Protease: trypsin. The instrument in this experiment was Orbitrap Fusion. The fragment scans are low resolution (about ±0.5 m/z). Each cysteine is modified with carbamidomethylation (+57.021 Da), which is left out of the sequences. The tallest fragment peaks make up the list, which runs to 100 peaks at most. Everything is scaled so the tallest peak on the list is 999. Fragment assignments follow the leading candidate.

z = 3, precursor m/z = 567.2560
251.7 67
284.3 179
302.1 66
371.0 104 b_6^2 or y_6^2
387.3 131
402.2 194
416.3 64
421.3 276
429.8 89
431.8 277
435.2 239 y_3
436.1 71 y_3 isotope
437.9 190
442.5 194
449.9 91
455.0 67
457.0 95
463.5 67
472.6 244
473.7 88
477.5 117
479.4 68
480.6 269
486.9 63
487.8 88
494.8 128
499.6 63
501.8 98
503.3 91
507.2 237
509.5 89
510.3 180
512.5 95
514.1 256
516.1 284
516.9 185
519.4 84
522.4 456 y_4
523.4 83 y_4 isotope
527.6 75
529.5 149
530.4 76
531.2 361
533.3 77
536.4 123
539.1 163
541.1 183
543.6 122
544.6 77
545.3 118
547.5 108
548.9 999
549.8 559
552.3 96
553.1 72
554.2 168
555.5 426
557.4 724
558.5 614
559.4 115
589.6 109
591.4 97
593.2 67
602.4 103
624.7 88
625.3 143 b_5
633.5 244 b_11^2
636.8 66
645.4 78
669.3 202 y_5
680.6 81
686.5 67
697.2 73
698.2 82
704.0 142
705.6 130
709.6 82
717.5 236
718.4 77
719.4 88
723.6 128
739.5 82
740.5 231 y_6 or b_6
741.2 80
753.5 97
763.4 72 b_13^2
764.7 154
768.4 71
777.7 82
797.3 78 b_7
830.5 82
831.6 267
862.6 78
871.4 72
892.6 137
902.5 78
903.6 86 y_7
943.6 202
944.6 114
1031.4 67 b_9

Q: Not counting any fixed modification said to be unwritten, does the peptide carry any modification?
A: Modifications to report: none.

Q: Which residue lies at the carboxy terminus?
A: Arginine, R.

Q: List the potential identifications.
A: HMDQLDGYAFSYPR
Conf.: confident, 99%